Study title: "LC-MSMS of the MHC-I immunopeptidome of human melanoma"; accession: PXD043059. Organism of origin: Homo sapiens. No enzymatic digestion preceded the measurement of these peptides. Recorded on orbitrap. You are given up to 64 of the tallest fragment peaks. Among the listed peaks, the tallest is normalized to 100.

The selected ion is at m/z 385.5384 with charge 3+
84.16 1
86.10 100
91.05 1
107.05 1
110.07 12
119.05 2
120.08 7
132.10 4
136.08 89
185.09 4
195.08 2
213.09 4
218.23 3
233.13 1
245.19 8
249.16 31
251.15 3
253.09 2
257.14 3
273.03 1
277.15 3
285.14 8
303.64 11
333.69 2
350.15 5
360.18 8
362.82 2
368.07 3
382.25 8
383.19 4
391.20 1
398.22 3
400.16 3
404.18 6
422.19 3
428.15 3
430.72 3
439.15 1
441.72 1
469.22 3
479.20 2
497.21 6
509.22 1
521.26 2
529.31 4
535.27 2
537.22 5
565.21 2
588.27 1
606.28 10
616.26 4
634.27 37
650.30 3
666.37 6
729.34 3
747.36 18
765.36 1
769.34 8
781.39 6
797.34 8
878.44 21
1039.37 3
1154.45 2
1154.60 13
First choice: LYPDHFHLL
Confidence: 99%
PTMs: none | Calculated mass: 1153.5920 Da | Mass error: +1.2 ppm | Cleavages seen: 8 of 8 | Residues the ladder does not order: none
Peak identities: 132.10 (y1+), 245.19 (y2+), 382.25 (y3+), 529.31 (y4+), 666.37 (y5+), 333.69 (y5++), 781.39 (y6+), 391.20 (y6++), 878.44 (y7+), 521.26 (y8++), 277.15 (b2+), 430.72 (y7-H2O++), 249.16 (a2+), 1154.60 (precursor+), 185.09 (internal PD-CO), 213.09 (internal PD), 251.15 (internal HL), 253.09 (internal DH), 257.14 (internal HF-CO), 285.14 (internal HF), 350.15 (internal PDH), 398.22 (internal FHL), 400.16 (internal DHF), 422.19 (internal HFH), 497.21 (internal PDHF), 535.27 (internal HFHL), 537.22 (internal DHFH), 634.27 (internal PDHFH), 747.36 (internal PDHFHL), 86.10 (imm(L/I)), 110.07 (imm(H)), 120.08 (imm(F)), 136.08 (imm(Y))